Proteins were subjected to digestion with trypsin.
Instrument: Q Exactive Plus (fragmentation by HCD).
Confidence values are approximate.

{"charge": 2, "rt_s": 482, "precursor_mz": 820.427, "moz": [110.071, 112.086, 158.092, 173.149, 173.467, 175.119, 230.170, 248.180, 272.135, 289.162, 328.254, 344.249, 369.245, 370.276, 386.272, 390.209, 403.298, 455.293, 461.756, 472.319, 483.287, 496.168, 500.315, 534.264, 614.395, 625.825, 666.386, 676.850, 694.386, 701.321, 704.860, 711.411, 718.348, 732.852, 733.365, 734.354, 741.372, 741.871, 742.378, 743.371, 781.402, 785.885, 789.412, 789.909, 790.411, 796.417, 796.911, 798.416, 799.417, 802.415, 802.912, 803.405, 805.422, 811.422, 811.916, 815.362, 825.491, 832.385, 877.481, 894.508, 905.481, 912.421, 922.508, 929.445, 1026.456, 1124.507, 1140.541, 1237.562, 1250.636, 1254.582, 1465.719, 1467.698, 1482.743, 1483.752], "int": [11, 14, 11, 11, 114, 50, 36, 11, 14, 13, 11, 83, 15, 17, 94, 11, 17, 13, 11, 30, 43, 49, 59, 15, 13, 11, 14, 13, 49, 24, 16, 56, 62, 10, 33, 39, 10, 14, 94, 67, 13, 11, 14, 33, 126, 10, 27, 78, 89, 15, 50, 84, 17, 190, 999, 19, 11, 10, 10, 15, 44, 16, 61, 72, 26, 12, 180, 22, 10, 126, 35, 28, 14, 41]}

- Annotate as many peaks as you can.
    811.916 precursor-NH3++
  811.422 precursor-H2O++
  1140.541 y12
  1254.582 y13
  386.272 b1
  929.445 y10
  718.348 y8
  922.508 b6
  500.315 b2
  711.411 b4
  175.119 y1
  694.386 b4-NH3
  905.481 b6-NH3
  483.287 b2-NH3
  230.170 whole tag
  733.365 b13++
  472.319 a2
  1026.456 y11-NH3
  701.321 y8-NH3
  1237.562 y13-NH3
  815.362 y9-NH3
  704.860 b12++
  912.421 y10-NH3
  534.264 y6
  894.508 a6
  112.086 immonium R-NH3
  272.135 y3-NH3
  289.162 y3
  390.209 y4
  625.825 b10++
  158.092 y1-NH3
  1250.636 b10
  832.385 y9

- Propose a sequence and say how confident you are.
  [TMT6plex]-RNPNPNPSGSTGGR
ID confidence: 0.99
Next best: -

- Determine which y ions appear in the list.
  y1, y3, y4, y6, y8, y9, y10, y12 and y13.